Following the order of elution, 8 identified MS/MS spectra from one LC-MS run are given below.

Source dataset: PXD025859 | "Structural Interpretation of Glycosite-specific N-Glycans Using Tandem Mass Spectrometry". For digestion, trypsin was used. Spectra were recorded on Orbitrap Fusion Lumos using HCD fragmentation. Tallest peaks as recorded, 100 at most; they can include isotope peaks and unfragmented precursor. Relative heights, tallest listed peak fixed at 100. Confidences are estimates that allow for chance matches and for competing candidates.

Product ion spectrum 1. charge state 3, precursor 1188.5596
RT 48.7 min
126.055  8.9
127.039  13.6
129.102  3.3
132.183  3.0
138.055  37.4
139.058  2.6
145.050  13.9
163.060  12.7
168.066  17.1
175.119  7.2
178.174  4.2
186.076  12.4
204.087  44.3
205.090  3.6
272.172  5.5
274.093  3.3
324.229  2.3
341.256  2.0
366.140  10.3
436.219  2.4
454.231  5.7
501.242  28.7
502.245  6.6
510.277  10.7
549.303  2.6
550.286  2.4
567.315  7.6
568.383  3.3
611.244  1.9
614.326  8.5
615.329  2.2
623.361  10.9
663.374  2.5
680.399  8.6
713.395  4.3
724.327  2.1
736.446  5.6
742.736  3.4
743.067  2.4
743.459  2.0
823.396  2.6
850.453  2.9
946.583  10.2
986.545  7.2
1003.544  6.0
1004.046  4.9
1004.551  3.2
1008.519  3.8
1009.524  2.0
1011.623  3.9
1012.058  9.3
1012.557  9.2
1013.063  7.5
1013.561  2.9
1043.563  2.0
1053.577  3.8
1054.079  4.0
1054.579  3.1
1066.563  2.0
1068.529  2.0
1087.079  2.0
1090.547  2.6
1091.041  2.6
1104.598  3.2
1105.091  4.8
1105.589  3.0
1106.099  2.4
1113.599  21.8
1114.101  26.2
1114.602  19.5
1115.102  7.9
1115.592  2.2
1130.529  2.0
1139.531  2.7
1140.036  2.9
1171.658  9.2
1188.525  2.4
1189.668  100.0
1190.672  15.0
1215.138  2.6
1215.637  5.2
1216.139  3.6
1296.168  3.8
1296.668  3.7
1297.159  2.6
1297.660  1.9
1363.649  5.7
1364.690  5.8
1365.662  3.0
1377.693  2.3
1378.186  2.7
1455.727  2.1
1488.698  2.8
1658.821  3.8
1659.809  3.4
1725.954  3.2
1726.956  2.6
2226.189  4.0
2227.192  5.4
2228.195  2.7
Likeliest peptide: KLVQVGIYNGTHVIPNDR, glycosylated (about 1541 Da of glycan, composition uncertain) (prob. 90%)
Fragment matches:
138.055 → oxonium HexNAc fragment
139.058 → oxonium HexNAc fragment iso1
168.066 → oxonium HexNAc-2H2O
175.119 → y1
186.076 → oxonium HexNAc-H2O
204.087 → oxonium HexNAc
205.090 → oxonium HexNAc iso1
324.229 → b3-NH3
341.256 → b3
366.140 → oxonium HexHexNAc
501.242 → y4
502.245 → y4 iso1
568.383 → b5
614.326 → y5
615.329 → y5 iso1
713.395 → y6
742.736 → Y1+++
743.067 → Y1+++ iso1
850.453 → y7
1008.519 → y9
1009.524 → y9 iso1
1012.058 → Y0++
1012.557 → Y0++ iso1
1013.063 → Y0++ iso2
1013.561 → Y0++ iso3
1113.599 → Y1++
1114.101 → Y1++ iso1
1114.602 → Y1++ iso2
1115.102 → Y1++ iso3
1215.138 → Y2++
1215.637 → Y2++ iso1
1216.139 → Y2++ iso2
1296.168 → Y3++
1296.668 → Y3++ iso1
1297.159 → Y3++ iso2
1297.660 → Y3++ iso3
1455.727 → y13
2226.189 → Y1
2227.192 → Y1 iso1
2228.195 → Y1 iso2

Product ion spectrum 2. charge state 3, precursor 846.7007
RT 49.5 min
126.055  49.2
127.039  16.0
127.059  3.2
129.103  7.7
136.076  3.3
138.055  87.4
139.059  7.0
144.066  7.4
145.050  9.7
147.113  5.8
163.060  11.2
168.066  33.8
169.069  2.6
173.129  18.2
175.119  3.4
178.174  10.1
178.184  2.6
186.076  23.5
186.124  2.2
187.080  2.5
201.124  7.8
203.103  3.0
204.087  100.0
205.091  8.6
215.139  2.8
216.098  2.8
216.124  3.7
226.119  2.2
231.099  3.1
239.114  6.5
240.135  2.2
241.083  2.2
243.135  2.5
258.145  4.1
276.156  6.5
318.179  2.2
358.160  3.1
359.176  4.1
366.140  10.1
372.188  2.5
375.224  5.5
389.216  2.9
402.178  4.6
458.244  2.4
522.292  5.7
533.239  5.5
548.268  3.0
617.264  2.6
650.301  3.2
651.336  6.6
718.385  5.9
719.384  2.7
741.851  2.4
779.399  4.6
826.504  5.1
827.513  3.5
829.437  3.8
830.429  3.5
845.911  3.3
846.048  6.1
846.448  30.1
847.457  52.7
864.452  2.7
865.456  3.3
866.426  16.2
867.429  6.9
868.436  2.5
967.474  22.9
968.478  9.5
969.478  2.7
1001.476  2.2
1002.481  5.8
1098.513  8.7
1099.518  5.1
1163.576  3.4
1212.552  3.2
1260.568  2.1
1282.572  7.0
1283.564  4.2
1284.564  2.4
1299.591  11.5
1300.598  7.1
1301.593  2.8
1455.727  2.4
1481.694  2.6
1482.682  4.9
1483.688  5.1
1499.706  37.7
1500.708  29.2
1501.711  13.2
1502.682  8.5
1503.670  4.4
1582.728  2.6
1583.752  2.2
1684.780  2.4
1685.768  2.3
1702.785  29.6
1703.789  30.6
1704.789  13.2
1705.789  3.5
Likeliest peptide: SISN[Glycan:HexNAc2Hex3Fuc1]MTSQEFVEK (prob. 90%)
Modified residues: an N-glycan of composition HexNAc2Hex3Fuc1 on N4; Molecular formula: C103H168N18O53S; Calculated mass: 2537.0725 Da; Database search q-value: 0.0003; Order not fixed by the main ion series: S1-I2
Fragment matches:
129.103 → y1-H2O
138.055 → oxonium HexNAc fragment
139.059 → oxonium HexNAc fragment iso1
144.066 → oxonium HexNAc fragment
147.113 → y1
168.066 → oxonium HexNAc-2H2O
169.069 → oxonium HexNAc-2H2O iso1
173.129 → a2
186.076 → oxonium HexNAc-H2O
187.080 → oxonium HexNAc-H2O iso1
201.124 → b2
204.087 → oxonium HexNAc
205.091 → oxonium HexNAc iso1
216.098 → SQ internal
258.145 → y2-H2O
276.156 → y2
366.140 → oxonium HexHexNAc
375.224 → y3
522.292 → y4
533.239 → b5
617.264 → b6-NH3
650.301 → y11++
651.336 → y5
779.399 → y6
866.426 → y7
867.429 → y7 iso1
868.436 → y7 iso2
967.474 → y8
968.478 → y8 iso1
969.478 → y8 iso2
1098.513 → y9
1099.518 → y9 iso1
1212.552 → y10
1282.572 → y11-NH3
1283.564 → y11-NH3 iso1
1284.564 → y11-NH3 iso2
1299.591 → y11
1300.598 → y11 iso1
1301.593 → y11 iso2
1499.706 → Y0
1500.708 → Y0 iso1
1501.711 → Y0 iso2
1702.785 → Y1
1703.789 → Y1 iso1
1704.789 → Y1 iso2
1705.789 → Y1 iso3

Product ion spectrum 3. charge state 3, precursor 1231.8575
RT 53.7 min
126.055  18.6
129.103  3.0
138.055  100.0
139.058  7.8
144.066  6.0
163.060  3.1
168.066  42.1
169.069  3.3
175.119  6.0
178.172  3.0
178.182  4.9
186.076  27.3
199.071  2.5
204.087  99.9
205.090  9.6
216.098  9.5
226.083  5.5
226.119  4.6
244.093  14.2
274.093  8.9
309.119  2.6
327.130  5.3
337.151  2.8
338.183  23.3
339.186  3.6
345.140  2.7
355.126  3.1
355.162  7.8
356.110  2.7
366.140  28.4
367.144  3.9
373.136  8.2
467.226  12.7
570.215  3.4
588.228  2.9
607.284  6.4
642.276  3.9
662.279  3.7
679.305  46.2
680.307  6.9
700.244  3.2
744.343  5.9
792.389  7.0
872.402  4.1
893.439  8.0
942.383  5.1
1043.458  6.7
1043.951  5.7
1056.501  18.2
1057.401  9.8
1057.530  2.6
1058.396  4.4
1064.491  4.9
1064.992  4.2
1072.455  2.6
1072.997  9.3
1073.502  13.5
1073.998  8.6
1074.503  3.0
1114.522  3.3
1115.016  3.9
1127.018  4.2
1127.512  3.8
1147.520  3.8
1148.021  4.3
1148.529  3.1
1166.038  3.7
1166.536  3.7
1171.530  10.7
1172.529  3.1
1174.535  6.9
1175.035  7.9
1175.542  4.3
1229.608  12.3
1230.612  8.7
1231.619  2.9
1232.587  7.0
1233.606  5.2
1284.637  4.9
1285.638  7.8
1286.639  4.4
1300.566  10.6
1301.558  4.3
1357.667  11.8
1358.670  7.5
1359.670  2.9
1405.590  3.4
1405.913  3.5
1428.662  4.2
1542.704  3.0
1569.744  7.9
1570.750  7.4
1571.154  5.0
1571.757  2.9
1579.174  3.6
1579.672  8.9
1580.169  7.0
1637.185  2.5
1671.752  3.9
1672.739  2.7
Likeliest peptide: NLTSC[Carbamidomethyl]PDGAPFIQHGPDYR plus an N-glycan near 1549 Da; its composition is open (prob. 90%)
Fragment matches:
138.055 → oxonium HexNAc fragment
139.058 → oxonium HexNAc fragment iso1
144.066 → oxonium HexNAc fragment
168.066 → oxonium HexNAc-2H2O
169.069 → oxonium HexNAc-2H2O iso1
175.119 → y1
186.076 → oxonium HexNAc-H2O
204.087 → oxonium HexNAc
205.090 → oxonium HexNAc iso1
226.119 → GAP internal
244.093 → DGA internal
274.093 → oxonium NeuAc-H2O
338.183 → y2
339.186 → y2 iso1
366.140 → oxonium HexHexNAc
367.144 → oxonium HexHexNAc iso1
607.284 → y5
744.343 → y6
872.402 → y7
1072.997 → Y0++
1073.502 → Y0++ iso1
1073.998 → Y0++ iso2
1074.503 → Y0++ iso3
1174.535 → Y1++
1175.035 → Y1++ iso1
1175.542 → Y1++ iso2
1229.608 → y10
1230.612 → y10 iso1
1231.619 → y10 iso2
1357.667 → y12
1358.670 → y12 iso1
1359.670 → y12 iso2
1569.744 → y14
1570.750 → y14 iso1
1571.757 → y14 iso2

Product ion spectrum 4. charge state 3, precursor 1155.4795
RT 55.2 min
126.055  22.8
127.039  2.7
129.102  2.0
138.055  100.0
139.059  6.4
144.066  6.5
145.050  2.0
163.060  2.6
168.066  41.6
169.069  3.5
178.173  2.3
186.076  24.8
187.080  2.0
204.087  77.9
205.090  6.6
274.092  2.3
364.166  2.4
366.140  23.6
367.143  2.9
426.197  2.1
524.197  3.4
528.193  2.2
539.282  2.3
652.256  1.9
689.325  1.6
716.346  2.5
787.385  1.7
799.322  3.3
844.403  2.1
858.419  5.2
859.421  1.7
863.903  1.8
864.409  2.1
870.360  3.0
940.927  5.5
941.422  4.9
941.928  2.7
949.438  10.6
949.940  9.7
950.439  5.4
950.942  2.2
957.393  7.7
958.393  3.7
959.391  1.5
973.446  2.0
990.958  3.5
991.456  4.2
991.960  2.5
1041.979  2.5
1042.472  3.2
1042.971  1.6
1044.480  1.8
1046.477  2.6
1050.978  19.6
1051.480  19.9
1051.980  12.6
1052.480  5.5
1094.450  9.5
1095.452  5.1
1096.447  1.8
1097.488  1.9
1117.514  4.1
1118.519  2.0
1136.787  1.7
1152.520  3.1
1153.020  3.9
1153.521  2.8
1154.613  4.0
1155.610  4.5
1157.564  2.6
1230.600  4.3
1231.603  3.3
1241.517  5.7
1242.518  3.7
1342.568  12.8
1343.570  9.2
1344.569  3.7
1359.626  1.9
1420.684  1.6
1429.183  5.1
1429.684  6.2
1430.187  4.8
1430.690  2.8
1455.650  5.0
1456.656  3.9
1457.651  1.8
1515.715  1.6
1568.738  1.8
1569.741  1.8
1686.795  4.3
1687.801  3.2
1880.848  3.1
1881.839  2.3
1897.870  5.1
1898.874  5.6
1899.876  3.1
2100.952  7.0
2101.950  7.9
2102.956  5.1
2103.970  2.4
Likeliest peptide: GNGTLITFHSAFQC[Carbamidomethyl]C[Carbamidomethyl]GK, glycosylated (about 1566 Da of glycan, composition uncertain), taking the precursor as the M+1 isotope peak (prob. 90%)
Fragment matches:
129.102 → y1-H2O
138.055 → oxonium HexNAc fragment
139.059 → oxonium HexNAc fragment iso1
144.066 → oxonium HexNAc fragment
168.066 → oxonium HexNAc-2H2O
169.069 → oxonium HexNAc-2H2O iso1
186.076 → oxonium HexNAc-H2O
187.080 → oxonium HexNAc-H2O iso1
204.087 → oxonium HexNAc
205.090 → oxonium HexNAc iso1
364.166 → y3
366.140 → oxonium HexHexNAc
367.143 → oxonium HexHexNAc iso1
426.197 → b5-NH3
524.197 → y4
528.193 → oxonium Hex2HexNAc
539.282 → b6-NH3
652.256 → y5
799.322 → y6
863.903 → y15++
864.409 → y15++ iso1
870.360 → y7
949.438 → Y0++
949.940 → Y0++ iso1
950.439 → Y0++ iso2
950.942 → Y0++ iso3
957.393 → y8
958.393 → y8 iso1
959.391 → y8 iso2
1050.978 → Y1++
1051.480 → Y1++ iso1
1051.980 → Y1++ iso2
1052.480 → Y1++ iso3
1094.450 → y9
1095.452 → y9 iso1
1096.447 → y9 iso2
1152.520 → Y2++
1153.020 → Y2++ iso1
1153.521 → Y2++ iso2
1241.517 → y10
1242.518 → y10 iso1
1342.568 → y11
1343.570 → y11 iso1
1344.569 → y11 iso2
1455.650 → y12
1456.656 → y12 iso1
1457.651 → y12 iso2
1568.738 → y13
1569.741 → y13 iso1
1897.870 → Y0
1898.874 → Y0 iso1
1899.876 → Y0 iso2
2100.952 → Y1
2101.950 → Y1 iso1
2102.956 → Y1 iso2
2103.970 → Y1 iso3

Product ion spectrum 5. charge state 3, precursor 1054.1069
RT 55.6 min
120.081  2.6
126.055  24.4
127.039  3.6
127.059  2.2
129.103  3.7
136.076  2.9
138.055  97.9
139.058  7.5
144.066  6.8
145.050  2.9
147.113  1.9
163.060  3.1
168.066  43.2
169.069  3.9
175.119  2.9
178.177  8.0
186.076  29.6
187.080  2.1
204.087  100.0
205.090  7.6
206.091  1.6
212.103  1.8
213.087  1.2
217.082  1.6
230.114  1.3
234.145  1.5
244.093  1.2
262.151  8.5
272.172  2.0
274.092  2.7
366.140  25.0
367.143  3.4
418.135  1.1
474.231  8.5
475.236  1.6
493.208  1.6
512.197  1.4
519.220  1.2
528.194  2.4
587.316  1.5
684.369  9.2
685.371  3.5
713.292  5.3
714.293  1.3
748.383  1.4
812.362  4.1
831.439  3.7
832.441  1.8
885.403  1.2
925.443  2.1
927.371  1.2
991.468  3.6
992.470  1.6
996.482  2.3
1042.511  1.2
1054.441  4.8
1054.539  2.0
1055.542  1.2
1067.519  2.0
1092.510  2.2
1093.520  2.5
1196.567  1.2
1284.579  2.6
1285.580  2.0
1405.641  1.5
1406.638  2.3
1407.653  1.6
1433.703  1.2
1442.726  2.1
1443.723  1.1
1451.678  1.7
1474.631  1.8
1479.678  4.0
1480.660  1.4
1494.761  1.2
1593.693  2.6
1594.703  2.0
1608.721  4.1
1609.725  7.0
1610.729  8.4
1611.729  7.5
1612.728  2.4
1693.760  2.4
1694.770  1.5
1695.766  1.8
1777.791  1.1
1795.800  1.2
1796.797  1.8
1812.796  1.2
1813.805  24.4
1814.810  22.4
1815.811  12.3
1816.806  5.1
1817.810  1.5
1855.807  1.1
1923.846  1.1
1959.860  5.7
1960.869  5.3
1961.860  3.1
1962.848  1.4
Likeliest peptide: FENQTC[Carbamidomethyl]FPLPDSR, glycosylated (about 1550 Da of glycan, composition uncertain) (prob. 90%)
Fragment matches:
120.081 → immonium F
138.055 → oxonium HexNAc fragment
139.058 → oxonium HexNAc fragment iso1
144.066 → oxonium HexNAc fragment
168.066 → oxonium HexNAc-2H2O
169.069 → oxonium HexNAc-2H2O iso1
175.119 → y1
186.076 → oxonium HexNAc-H2O
187.080 → oxonium HexNAc-H2O iso1
204.087 → oxonium HexNAc
205.090 → oxonium HexNAc iso1
206.091 → oxonium HexNAc iso2
212.103 → QT-H2O internal
213.087 → PD internal
230.114 → QT internal
244.093 → EN internal
262.151 → y2
366.140 → oxonium HexHexNAc
367.143 → oxonium HexHexNAc iso1
474.231 → y4
475.236 → y4 iso1
512.197 → oxonium HexHexNAcFuc
519.220 → b4
528.194 → oxonium Hex2HexNAc
587.316 → y5
684.369 → y6
685.371 → y6 iso1
831.439 → y7
832.441 → y7 iso1
927.371 → b7
991.468 → y8
992.470 → y8 iso1
1092.510 → y9
1093.520 → y9 iso1
1610.729 → Y0
1611.729 → Y0 iso1
1612.728 → Y0 iso2
1813.805 → Y1
1814.810 → Y1 iso1
1815.811 → Y1 iso2
1816.806 → Y1 iso3
1959.860 → Y1+Fuc
1960.869 → Y1+Fuc iso1
1961.860 → Y1+Fuc iso2
1962.848 → Y1+Fuc iso3

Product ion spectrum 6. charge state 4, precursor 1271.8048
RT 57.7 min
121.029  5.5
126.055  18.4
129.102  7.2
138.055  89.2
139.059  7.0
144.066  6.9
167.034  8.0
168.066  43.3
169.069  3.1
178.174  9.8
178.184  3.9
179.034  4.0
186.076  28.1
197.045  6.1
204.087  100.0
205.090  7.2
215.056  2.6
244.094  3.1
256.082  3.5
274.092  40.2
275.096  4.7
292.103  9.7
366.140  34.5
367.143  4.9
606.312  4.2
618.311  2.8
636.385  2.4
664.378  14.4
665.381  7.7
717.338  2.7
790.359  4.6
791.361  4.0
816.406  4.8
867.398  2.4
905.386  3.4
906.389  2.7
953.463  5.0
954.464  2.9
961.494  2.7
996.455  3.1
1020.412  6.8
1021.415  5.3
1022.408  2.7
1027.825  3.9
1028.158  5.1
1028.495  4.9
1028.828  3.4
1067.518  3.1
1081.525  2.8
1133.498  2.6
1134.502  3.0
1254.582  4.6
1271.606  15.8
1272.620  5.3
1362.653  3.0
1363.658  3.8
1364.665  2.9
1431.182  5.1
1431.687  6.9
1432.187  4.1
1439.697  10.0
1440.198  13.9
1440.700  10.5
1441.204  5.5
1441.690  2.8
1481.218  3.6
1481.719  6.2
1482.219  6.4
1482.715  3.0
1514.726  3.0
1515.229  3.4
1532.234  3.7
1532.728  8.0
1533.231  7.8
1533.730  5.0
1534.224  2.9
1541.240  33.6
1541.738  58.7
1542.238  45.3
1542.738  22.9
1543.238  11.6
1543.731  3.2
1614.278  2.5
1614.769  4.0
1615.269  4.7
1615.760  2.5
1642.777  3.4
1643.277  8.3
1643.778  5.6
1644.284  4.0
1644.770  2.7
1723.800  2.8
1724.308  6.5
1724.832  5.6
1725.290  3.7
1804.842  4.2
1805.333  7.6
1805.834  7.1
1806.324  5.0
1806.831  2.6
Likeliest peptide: VFFGEHVHGATINFTMENQIHQHGK carrying about 2206 Da of N-glycan of unsettled composition (prob. 90%)
Fragment matches:
129.102 → y1-H2O
138.055 → oxonium HexNAc fragment
139.059 → oxonium HexNAc fragment iso1
144.066 → oxonium HexNAc fragment
168.066 → oxonium HexNAc-2H2O
169.069 → oxonium HexNAc-2H2O iso1
186.076 → oxonium HexNAc-H2O
204.087 → oxonium HexNAc
205.090 → oxonium HexNAc iso1
244.094 → EN internal
274.092 → oxonium NeuAc-H2O
275.096 → oxonium NeuAc-H2O iso1
292.103 → oxonium NeuAc
366.140 → oxonium HexHexNAc
367.143 → oxonium HexHexNAc iso1
606.312 → y5
717.338 → b6
816.406 → b7
953.463 → b8
954.464 → b8 iso1
961.494 → y8
1027.825 → Y1+++
1028.158 → Y1+++ iso1
1028.495 → Y1+++ iso2
1028.828 → Y1+++ iso3
1081.525 → b10
1439.697 → Y0++
1440.198 → Y0++ iso1
1440.700 → Y0++ iso2
1441.204 → Y0++ iso3
1541.240 → Y1++
1541.738 → Y1++ iso1
1542.238 → Y1++ iso2
1542.738 → Y1++ iso3
1614.278 → Y1+Fuc++
1614.769 → Y1+Fuc++ iso1
1615.269 → Y1+Fuc++ iso2
1615.760 → Y1+Fuc++ iso3
1642.777 → Y2++
1643.277 → Y2++ iso1
1643.778 → Y2++ iso2
1644.284 → Y2++ iso3
1723.800 → Y3++
1724.308 → Y3++ iso1
1804.842 → Y4++
1805.333 → Y4++ iso1
1805.834 → Y4++ iso2
1806.324 → Y4++ iso3

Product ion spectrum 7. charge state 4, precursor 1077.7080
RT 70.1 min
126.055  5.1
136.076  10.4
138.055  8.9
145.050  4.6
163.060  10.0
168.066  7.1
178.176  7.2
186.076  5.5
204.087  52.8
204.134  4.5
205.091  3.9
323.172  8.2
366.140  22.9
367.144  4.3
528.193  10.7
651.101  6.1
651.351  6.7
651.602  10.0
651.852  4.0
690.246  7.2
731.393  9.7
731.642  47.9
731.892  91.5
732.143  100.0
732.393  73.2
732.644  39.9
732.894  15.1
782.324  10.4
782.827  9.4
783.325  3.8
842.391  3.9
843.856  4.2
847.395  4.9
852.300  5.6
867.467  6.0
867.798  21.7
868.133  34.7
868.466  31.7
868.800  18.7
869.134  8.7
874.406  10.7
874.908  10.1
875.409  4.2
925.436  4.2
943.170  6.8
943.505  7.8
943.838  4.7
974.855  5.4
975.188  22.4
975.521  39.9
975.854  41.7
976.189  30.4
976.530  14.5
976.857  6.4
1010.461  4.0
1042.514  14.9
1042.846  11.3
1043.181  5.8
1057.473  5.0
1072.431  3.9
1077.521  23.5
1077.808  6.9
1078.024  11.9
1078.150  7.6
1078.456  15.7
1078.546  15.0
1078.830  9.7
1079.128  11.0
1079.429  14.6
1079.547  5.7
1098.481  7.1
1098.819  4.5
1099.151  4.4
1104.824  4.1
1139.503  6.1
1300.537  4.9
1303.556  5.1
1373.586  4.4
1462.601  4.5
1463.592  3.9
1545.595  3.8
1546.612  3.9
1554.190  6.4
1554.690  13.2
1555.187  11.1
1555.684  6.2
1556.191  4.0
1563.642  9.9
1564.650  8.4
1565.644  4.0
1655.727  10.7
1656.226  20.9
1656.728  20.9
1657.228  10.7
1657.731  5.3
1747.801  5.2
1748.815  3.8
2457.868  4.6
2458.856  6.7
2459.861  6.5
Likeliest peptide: LQAQDSGFYEC[Carbamidomethyl]YTPSTDTQYLGNYSAK, glycosylated (about 1200 Da of glycan, composition uncertain) (prob. 90%)
Fragment matches:
136.076 → immonium Y
138.055 → oxonium HexNAc fragment
168.066 → oxonium HexNAc-2H2O
186.076 → oxonium HexNAc-H2O
204.087 → oxonium HexNAc
205.091 → oxonium HexNAc iso1
366.140 → oxonium HexHexNAc
367.144 → oxonium HexHexNAc iso1
528.193 → oxonium Hex2HexNAc
847.395 → b8
1010.461 → b9
1139.503 → b10
1462.601 → b12
1554.190 → Y0++
1554.690 → Y0++ iso1
1555.187 → Y0++ iso2
1555.684 → Y0++ iso3
1563.642 → b13
1564.650 → b13 iso1
1565.644 → b13 iso2
1655.727 → Y1++
1656.226 → Y1++ iso1
1656.728 → Y1++ iso2
1657.228 → Y1++ iso3

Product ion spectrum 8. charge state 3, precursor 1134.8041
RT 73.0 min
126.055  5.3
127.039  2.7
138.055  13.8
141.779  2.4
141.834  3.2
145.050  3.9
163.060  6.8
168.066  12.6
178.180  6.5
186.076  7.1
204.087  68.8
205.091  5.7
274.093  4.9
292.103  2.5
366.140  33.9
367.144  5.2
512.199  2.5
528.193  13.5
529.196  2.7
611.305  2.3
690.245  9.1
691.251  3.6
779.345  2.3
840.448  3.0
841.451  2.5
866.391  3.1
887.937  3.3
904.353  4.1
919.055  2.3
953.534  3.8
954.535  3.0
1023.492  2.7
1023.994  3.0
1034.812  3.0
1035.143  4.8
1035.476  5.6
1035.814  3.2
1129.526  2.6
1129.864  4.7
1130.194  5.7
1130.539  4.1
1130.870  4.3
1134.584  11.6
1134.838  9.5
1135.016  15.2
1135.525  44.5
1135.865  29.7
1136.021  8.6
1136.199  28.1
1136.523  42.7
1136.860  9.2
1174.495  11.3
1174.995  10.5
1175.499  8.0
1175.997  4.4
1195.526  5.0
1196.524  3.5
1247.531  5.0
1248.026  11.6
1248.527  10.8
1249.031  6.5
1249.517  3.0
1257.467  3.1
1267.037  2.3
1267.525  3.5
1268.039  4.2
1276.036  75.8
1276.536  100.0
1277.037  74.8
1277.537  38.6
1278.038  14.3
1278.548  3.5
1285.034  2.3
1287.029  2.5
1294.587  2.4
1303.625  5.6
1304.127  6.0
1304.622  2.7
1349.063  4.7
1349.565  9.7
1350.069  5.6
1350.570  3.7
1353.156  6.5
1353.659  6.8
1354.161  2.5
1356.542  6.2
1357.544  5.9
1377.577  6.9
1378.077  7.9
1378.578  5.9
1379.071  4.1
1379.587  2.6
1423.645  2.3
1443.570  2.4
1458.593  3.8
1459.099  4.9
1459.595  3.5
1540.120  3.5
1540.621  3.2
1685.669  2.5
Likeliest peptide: DEGDYFC[Carbamidomethyl]ELQVSGANPM[Oxidation]SSNK with an N-glycan of about 1038 Da, composition not settled (prob. 90%)
Fragment matches:
138.055 → oxonium HexNAc fragment
168.066 → oxonium HexNAc-2H2O
186.076 → oxonium HexNAc-H2O
204.087 → oxonium HexNAc
205.091 → oxonium HexNAc iso1
366.140 → oxonium HexHexNAc
367.144 → oxonium HexHexNAc iso1
512.199 → oxonium HexHexNAcFuc
528.193 → oxonium Hex2HexNAc
529.196 → oxonium Hex2HexNAc iso1
1257.467 → b10
1356.542 → b11
1357.544 → b11 iso1
1443.570 → b12
1458.593 → Y2+Fuc++
1459.099 → Y2+Fuc++ iso1
1459.595 → Y2+Fuc++ iso2
1685.669 → b15